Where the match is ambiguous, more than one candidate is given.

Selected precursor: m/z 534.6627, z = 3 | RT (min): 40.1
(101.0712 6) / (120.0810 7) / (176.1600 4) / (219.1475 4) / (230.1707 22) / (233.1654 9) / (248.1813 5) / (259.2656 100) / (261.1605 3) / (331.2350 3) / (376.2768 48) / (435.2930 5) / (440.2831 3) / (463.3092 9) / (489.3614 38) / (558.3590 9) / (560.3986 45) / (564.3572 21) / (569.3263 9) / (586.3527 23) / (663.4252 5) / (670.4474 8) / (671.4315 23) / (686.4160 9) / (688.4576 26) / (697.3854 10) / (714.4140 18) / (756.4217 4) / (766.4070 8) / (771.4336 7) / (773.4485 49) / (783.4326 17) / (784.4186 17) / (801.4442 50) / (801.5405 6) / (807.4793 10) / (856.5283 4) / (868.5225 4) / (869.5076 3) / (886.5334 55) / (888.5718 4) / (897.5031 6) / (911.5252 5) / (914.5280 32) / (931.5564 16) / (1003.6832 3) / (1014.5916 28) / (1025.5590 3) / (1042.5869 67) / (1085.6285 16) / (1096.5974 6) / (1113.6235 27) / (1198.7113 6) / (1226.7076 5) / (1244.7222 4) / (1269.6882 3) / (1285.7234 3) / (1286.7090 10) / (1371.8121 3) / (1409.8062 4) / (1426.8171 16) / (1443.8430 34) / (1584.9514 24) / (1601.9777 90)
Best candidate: (tmt)-RAEQSLQALK(tmt) [high, 99%]
Elemental formula: C64[13C]8H126N18[15N]2O20
Theoretical neutral mass: 1600.9666 Da
Protein match: Calcium-transporting ATPase (yloB, O34431)
Residues the ladder does not order: R1-E3
Fragment annotation: 1601.9777 = prec, 1042.5869 = b7, 886.5334 = a6, 801.4442 = b5, 773.4485 = a5, 376.2768 = y1, 560.3986 = y3, 489.3614 = y2, 914.5280 = b6, 1014.5916 = a7, 1113.6235 = b8, 688.4576 = y4, 671.4315 = y4-NH3, 586.3527 = b3, 230.1707 = whole tag, 714.4140 = b4, 784.4186 = b5-NH3, 783.4326 = b5-H2O, 1085.6285 = a8, 697.3854 = b4-NH3, 558.3590 = a3, 686.4160 = a4, 569.3263 = b3-NH3, 670.4474 = y4-H2O, 1198.7113 = y9-H2O, 897.5031 = b6-NH3, 1096.5974 = b8-NH3, 801.5405 = y5, 101.0712 = imm(Q), 1226.7076 = b9, 888.5718 = y6, 1025.5590 = b7-NH3, 440.2831 = b2-NH3

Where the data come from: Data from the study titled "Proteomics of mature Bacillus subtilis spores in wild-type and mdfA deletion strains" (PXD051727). Material from Bacillus subtilis PY79 was analysed. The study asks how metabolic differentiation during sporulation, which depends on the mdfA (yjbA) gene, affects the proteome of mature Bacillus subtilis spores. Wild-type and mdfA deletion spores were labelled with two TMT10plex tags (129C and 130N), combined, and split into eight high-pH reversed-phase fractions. Sample details: strain: PY79; material: mature spores; extract: high pH reversed-phase peptide fraction; fraction: 6. Protein digestion was performed with trypsin. MS/MS acquired on Orbitrap Fusion.